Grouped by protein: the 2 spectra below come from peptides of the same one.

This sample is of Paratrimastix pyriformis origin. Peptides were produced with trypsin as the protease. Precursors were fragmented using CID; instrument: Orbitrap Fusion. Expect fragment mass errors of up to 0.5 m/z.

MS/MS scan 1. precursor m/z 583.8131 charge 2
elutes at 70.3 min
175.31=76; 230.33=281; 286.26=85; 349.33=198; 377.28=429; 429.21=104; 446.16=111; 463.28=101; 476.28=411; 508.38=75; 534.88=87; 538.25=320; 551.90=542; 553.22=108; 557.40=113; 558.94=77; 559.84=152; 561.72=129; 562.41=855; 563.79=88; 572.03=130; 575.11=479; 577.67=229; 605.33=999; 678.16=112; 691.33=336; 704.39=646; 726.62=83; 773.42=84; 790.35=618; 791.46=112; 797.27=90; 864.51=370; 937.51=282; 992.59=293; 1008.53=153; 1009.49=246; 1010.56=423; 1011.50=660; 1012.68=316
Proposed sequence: [TMT6plex]-FVEVC[Carbamidomethyl]QR
Confidence: very high
Fragment assignments: 175.31 y1, 286.26 y2-NH3, 349.33 a1, 377.28 b1, 446.16 y3-NH3, 463.28 y3, 476.28 b2, 562.41 y4, 575.11 precursor-H2O²⁺, 605.33 b3, 691.33 y5, 704.39 b4, 773.42 y6-NH3, 790.35 y6, 791.46 y6+i, 864.51 b5, 992.59 b6

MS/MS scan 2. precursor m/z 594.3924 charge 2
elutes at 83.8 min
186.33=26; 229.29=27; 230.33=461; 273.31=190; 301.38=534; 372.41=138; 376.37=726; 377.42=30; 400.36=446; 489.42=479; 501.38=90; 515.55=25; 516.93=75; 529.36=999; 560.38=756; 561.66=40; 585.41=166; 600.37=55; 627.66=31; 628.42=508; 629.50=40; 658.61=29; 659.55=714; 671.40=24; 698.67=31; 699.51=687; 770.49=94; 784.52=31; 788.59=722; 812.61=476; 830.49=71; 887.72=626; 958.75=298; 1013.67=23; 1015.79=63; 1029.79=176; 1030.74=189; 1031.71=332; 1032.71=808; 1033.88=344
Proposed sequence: [TMT6plex]-AVEVAIK[TMT6plex]
Confidence: very high
Fragment assignments: 273.31 a1, 301.38 b1, 372.41 a2, 376.37 y1, 377.42 y1+i, 400.36 b2, 489.42 y2, 501.38 a3, 529.36 b3, 560.38 y3, 585.41 precursor-H2O²⁺, 628.42 b4, 629.50 b4+i, 659.55 y4, 699.51 b5, 770.49 y5-H2O, 784.52 a6, 788.59 y5, 812.61 b6, 887.72 y6

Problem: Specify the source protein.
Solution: Acetyl-CoA synthetase (PAPYR_1269, A0ABQ8UX06).

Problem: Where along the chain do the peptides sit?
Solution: FVEVCQR (355-361), AVEVAIK (496-502).

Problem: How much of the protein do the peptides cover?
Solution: In residues: 14 of 862, or 2%.